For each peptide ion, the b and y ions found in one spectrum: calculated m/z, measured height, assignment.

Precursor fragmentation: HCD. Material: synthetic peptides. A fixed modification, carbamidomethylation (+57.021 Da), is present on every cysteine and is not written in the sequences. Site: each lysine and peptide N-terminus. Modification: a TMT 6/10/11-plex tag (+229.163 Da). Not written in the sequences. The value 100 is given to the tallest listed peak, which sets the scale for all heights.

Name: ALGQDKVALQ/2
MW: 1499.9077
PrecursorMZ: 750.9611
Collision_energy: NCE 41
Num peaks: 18
147.076 11 y1
260.160 4 y2
301.207 78 b1
414.291 34 b2
471.313 20 b3
536.332 63 b6^2
585.866 49 b7^2
599.371 24 b4
621.385 44 b8^2
677.927 8 b9^2
714.398 100 b5
787.524 21 y5
902.551 6 y6
1030.609 2 y7
1071.656 3 b6
1087.631 15 y8
1170.725 5 b7
1200.715 8 y9

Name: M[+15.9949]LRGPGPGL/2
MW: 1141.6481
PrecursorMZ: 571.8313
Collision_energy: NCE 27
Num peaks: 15
286.176 100 y3
343.198 10 y4
352.210 16 b4^2
377.206 29 b1
429.247 16 b6^2
440.250 46 y5
477.773 11 b7^2
490.290 12 b2
497.272 48 y6
506.284 34 b8^2
646.391 23 b3
653.373 13 y7
703.412 15 b4
766.457 31 y8
857.486 7 b6

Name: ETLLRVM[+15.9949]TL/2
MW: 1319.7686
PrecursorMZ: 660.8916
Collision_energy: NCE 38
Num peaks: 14
132.102 11 y1
233.150 39 y2
359.213 63 b1
380.185 6 y3
421.768 83 b5^2
460.260 30 b2
471.303 19 b6^2
544.820 12 b7^2
573.345 100 b3
595.344 18 b8^2
686.429 54 b4
842.530 7 b5
861.523 7 y7
962.570 16 y8

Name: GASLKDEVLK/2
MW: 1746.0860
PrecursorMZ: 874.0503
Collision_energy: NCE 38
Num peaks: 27
287.192 17 b1
358.229 23 b2
376.276 100 y1
445.261 26 b3
458.305 3 b5^2
489.360 42 y2
515.818 29 b6^2
558.345 15 b4
580.340 27 b7^2
588.428 25 y3
595.381 6 y6^2
629.874 13 b8^2
651.924 6 y7^2
686.416 10 b9^2
695.440 14 y8^2
717.471 49 y4
730.958 6 y9^2
832.498 17 y5
915.603 15 b5
1030.630 53 b6
1159.672 30 b7
1189.756 8 y6
1258.741 21 b8
1302.840 3 y7
1371.825 16 b9
1389.872 11 y8
1460.909 2 y9

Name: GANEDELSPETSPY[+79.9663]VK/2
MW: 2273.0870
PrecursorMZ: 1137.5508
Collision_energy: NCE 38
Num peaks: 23
287.192 18 b1
358.229 19 b2
376.276 100 y1
472.272 23 b3
475.344 27 y2
601.314 21 b4
716.341 88 b5
718.374 4 y3
815.427 77 y4
845.384 68 b6
902.459 24 y5
958.468 43 b7
1003.506 13 y6
1045.500 52 b8
1142.553 2 b9
1229.602 19 y8
1271.595 11 b10
1316.634 6 y9
1372.643 6 b11
1429.718 2 y10
1459.675 7 b12
1558.760 2 y11
1673.787 1 y12

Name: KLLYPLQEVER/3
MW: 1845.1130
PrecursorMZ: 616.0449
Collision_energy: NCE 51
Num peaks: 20
175.119 88 y1
294.218 100 b1^2
304.162 11 y2
350.760 80 b2^2
403.230 22 y3
407.302 84 b3^2
488.833 46 b4^2
532.273 10 y4
537.360 4 b5^2
587.428 47 b1
593.902 2 b6^2
660.331 10 y5
700.512 19 b2
773.415 13 y6
813.596 12 b3
870.468 20 y7
976.660 6 b4
1033.531 5 y8
1146.615 2 y9
1259.699 1 y10

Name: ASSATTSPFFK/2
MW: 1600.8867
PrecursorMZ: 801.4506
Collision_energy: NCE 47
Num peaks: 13
301.207 100 b1
376.276 69 y1
388.239 64 b2
475.271 100 b3
523.344 49 y2
546.308 81 b4
647.356 45 b5
670.413 9 y3
748.404 23 b6
767.465 31 y4
835.436 12 b7
854.497 9 y5
955.545 4 y6

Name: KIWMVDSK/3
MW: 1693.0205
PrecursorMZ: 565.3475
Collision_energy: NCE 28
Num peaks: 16
294.218 22 b1^2
350.760 43 b2^2
376.276 11 y1
443.799 65 b3^2
463.308 57 y2
509.320 77 b4^2
558.854 53 b5^2
578.335 47 y3
587.428 6 b1
616.367 100 b6^2
659.883 7 b7^2
677.403 37 y4
808.444 26 y5
886.591 4 b3
994.523 9 y6
1107.607 5 y7

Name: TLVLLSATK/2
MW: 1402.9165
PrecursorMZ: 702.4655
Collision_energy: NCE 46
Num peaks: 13
331.218 97 b1
376.276 26 y1
444.302 100 b2
477.323 19 y2
543.370 75 b3
548.361 12 y3
635.393 19 y4
656.454 31 b4
748.477 8 y5
769.539 8 b5
856.570 3 b6
861.561 5 y6
960.629 1 y7

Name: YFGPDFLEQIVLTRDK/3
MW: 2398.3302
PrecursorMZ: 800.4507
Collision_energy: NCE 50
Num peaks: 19
376.276 47 y1
393.234 72 b1
491.303 15 y2
537.348 1 y7^2
540.302 31 b2
597.323 40 b3
647.404 2 y3
694.376 1 b4
748.451 3 y4
809.403 100 b5
861.536 4 y5
956.472 26 b6
960.604 6 y6
1069.556 7 b7
1073.688 3 y7
1198.598 5 b8
1201.747 3 y8
1330.789 3 y9
1443.873 2 y10

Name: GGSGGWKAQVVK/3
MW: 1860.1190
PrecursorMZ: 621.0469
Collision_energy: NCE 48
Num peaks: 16
287.192 31 b1
344.213 22 b2
376.276 100 y1
387.258 6 y5^2
431.245 27 b3
475.344 53 y2
488.267 35 b4
544.816 36 b7^2
545.288 70 b5
574.413 22 y3
580.335 21 b8^2
644.364 29 b9^2
702.471 13 y4
731.367 34 b6
743.433 6 b11^2
773.508 21 y5

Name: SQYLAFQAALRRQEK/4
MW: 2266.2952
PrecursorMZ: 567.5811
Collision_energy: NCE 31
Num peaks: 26
317.202 7 b1
376.276 40 y1
377.238 4 y7^3
395.243 18 y4^2
400.917 7 y8^3
443.604 13 y9^3
445.261 49 b2
492.626 27 y10^3
505.318 13 y2
516.305 20 y11^3
529.835 7 y6^2
545.649 36 b12^3
565.354 29 y7^2
600.872 49 y8^2
608.324 100 b3
631.349 18 b14^3
633.377 18 y3
651.041 13 y14^3
664.902 24 y9^2
721.408 45 b4
738.436 22 y10^2
739.919 7 b11^2
773.954 29 y11^2
792.445 62 b5
912.028 5 y13^2
939.514 9 b6

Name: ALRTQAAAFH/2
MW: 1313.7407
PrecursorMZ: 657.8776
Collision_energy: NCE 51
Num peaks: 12
156.077 100 y1
301.207 20 b1
303.145 6 y2
400.253 4 b5^2
414.291 12 b2
435.772 3 b6^2
471.290 2 b7^2
570.393 1 b3
671.440 6 b4
799.499 2 b5
870.536 2 b6
941.573 2 b7

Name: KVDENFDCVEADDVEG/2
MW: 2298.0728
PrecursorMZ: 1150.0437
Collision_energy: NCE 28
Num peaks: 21
205.082 1 y2
587.428 4 b1
605.241 2 y6
686.497 3 b2
733.871 15 b8^2
783.405 20 b9^2
801.523 16 b3
847.927 44 b10^2
883.445 22 b11^2
930.566 3 b4
940.959 37 b12^2
993.383 2 y9
998.472 100 b13^2
1044.609 3 b5
1048.006 36 b14^2
1112.528 31 b15^2
1191.677 4 b6
1306.704 9 b7
1466.735 2 b8
1565.803 4 b9
1694.846 2 b10